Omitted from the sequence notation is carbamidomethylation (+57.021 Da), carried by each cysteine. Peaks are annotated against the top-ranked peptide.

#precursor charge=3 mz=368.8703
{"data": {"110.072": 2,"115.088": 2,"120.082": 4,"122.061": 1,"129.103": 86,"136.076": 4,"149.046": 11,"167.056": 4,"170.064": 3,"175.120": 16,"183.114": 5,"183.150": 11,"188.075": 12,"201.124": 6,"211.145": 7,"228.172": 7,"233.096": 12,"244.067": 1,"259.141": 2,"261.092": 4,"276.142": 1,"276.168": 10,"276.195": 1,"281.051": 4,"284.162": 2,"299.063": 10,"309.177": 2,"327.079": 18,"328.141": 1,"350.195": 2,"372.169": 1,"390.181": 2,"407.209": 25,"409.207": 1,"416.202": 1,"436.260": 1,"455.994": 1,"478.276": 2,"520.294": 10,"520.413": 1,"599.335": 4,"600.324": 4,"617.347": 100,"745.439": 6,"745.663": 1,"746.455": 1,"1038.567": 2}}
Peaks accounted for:
- 175.12: y1 +R
- 276.17: y2 +T
- 407.21: y3 +M
- 520.29: y4 +I
- 617.35: y5 +P
- 309.18: y5^2+
- 745.44: y6 +K
- 261.09: b2 +ME
- 259.14: y2-NH3
- 390.18: y3-NH3
- 599.34: y5-H2O
- 600.32: y5-NH3
- 478.28: y8-H2O^2+
- 233.10: a2
- 183.15: PI-CO internal
- 211.15: PI internal
- 228.17: VK internal
Proposed sequence: MEVKPIMTR (99%)
Chemical formula: C47H85N13O13S2; Matched intensity: 54%; Cleavages seen: 7 of 8; Protein match: Sin3 histone deacetylase corepressor complex component SDS3 (SUDS3, Q9H7L9); Protein's organism: Homo sapiens; Neutral mass: 1103.589 Da

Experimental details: Organism: Homo sapiens. For these spectra the fragmentation method was HCD.